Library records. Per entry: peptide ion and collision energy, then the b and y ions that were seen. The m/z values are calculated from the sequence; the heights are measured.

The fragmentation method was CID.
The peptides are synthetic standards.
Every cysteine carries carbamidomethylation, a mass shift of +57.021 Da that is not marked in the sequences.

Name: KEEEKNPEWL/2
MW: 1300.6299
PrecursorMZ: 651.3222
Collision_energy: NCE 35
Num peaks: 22
258.145 3 b2
318.181 23 y2
322.666 1 b5^2
379.688 1 b6^2
387.187 5 b3
428.214 1 b7^2
447.224 1 y3
458.232 1 y7^2
492.735 11 b8^2
516.230 8 b4
544.277 33 y4
585.775 100 b9^2
644.325 14 b5
658.320 3 y5
758.368 15 b6
786.414 11 y6
855.421 2 b7
915.457 13 y7
984.463 54 b8
1044.500 19 y8
1170.543 1 b9
1173.542 26 y9

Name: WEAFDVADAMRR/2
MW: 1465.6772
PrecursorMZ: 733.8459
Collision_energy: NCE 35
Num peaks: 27
316.129 14 b2
331.220 2 y2
360.185 3 y6^2
387.166 14 b3
409.719 54 y7^2
462.261 2 y3
467.232 6 y8^2
533.298 84 y4
534.235 21 b4
540.766 6 y9^2
576.285 100 y10^2
640.806 9 y11^2
646.790 2 b11^2
648.325 9 y5
649.262 18 b5
719.362 9 y6
748.330 8 b6
818.430 39 y7
819.367 16 b7
933.457 4 y8
934.394 32 b8
1005.431 1 b9
1080.526 3 y9
1136.472 1 b10
1151.563 3 y10
1280.605 1 y11
1292.573 15 b11

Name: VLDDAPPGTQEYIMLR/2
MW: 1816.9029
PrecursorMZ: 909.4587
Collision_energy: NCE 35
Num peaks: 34
288.203 1 y2
328.187 1 b3
419.243 3 y3
443.214 1 b4
514.251 6 b5
527.273 1 y8^2
532.328 2 y4
604.311 1 y10^2
611.304 2 b6
652.837 100 y11^2
688.356 2 y12^2
695.391 1 y5
708.356 1 b7
745.869 1 y13^2
765.378 1 b8
803.383 3 y14^2
824.433 2 y6
859.925 1 y15^2
866.425 3 b9
952.492 3 y7
994.484 1 b10
1053.540 1 y8
1110.561 1 y9
1123.527 1 b11
1207.614 7 y10
1286.590 2 b12
1304.667 31 y11
1375.704 1 y12
1399.674 2 b13
1490.731 1 y13
1530.714 1 b14
1605.758 1 y14
1643.799 1 b15
1718.842 1 y15